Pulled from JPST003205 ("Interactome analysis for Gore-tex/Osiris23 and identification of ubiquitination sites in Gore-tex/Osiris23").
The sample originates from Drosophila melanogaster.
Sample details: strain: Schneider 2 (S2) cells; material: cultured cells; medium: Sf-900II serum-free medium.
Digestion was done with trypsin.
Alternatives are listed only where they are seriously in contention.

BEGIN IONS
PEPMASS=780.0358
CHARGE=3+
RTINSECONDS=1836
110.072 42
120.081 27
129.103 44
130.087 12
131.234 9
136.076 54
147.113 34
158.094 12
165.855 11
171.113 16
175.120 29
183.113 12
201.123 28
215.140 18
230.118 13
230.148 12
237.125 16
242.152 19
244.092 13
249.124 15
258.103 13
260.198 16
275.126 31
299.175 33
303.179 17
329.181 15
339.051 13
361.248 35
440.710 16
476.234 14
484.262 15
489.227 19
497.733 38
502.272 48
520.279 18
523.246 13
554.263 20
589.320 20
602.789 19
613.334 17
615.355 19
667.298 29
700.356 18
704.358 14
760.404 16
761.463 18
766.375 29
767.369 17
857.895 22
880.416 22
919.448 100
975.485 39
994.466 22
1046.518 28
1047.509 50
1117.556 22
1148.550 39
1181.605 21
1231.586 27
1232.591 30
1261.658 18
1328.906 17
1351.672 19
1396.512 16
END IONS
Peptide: HHQTYVNNLNAAEEQLEEAK
Confidence in the match: 90%
Calculated mass: 2337.0986 Da
Share of listed intensity explained: 46%
Backbone bonds with an ion: 12 of 19
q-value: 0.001
Stretches of unproven order: Q3-Y5, E13-Q15, E17-A19
Peak assignments:
  136.076 Imm-Y
  129.103 y1-H2O
  110.072 Imm-H
  975.485 y8
  497.733 b8^2+
  147.113 y1
  299.175 internal-LNA
  275.126 b2
  1232.591 y11 M+1
  766.375 b6
  667.298 b5
  1046.518 y9
  201.123 y2-NH3
  1231.586 y11
  1117.556 y10
  994.466 b8
  880.416 b7
  589.320 y5
  554.263 b9^2+
  489.227 b8-NH3^2+
  602.789 b10-NH3^2+
  700.356 y6-NH3
  440.710 b7^2+
  329.181 y3-H2O
  476.234 y4
  130.087 y1-NH3